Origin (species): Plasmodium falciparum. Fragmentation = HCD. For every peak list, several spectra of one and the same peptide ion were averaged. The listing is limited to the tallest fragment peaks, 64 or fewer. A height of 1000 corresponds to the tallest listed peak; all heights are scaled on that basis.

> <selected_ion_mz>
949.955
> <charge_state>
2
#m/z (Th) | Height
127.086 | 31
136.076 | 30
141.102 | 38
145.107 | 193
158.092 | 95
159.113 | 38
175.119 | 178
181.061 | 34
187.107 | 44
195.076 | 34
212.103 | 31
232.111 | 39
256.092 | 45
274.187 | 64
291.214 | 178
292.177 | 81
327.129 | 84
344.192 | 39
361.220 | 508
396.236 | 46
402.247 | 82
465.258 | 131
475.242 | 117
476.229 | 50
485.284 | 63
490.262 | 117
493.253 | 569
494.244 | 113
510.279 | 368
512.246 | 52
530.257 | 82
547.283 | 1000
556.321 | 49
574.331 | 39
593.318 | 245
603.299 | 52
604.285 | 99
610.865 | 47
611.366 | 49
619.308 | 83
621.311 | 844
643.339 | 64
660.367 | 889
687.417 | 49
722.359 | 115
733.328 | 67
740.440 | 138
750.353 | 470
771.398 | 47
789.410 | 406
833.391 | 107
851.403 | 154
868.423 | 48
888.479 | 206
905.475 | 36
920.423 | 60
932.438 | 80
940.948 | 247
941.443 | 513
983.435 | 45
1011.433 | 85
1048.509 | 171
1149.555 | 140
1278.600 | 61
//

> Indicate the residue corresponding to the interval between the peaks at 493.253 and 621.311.
Taking the difference yields 128.058, in agreement with glutamine (Q), residue mass 128.059.

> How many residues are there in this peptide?
Number of residues: 15.

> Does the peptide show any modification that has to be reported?
Yes, the following: an iTRAQ 4-plex tag on the N-terminus and carbamidomethylation on C7.

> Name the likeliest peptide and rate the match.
{"(+144.10)-FSNQETC(+57.02)VEIGESVR": "99%"}

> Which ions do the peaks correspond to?
547.28 = y5, 660.37 = y6, 621.31 = b4, 493.25 = b3, 941.44 = prec-NH3^2+, 361.22 = y3, 750.35 = b5, 789.41 = y7, 940.95 = prec-H2O^2+, 593.32 = a4, 888.48 = y8, 145.11 = whole tag, 175.12 = y1, 1048.51 = y9, 851.40 = b6, 1149.56 = y10, 465.26 = a3, 490.26 = y4, 475.24 = b3-H2O, 722.36 = a5, 833.39 = b6-H2O, 604.29 = b4-NH3, 158.09 = y1-NH3, 1011.43 = b7, 530.26 = y5-NH3, 292.18 = b1, 733.33 = b5-NH3, 274.19 = y2, 643.34 = y6-NH3, 1278.60 = y11, 603.30 = b4-H2O, 476.23 = b3-NH3, 771.40 = y7-H2O, 983.44 = a7, 187.11 = SV internal, 344.19 = y3-NH3, 159.11 = SV-CO internal

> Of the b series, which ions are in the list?
b1, b3, b4, b5, b6 and b7.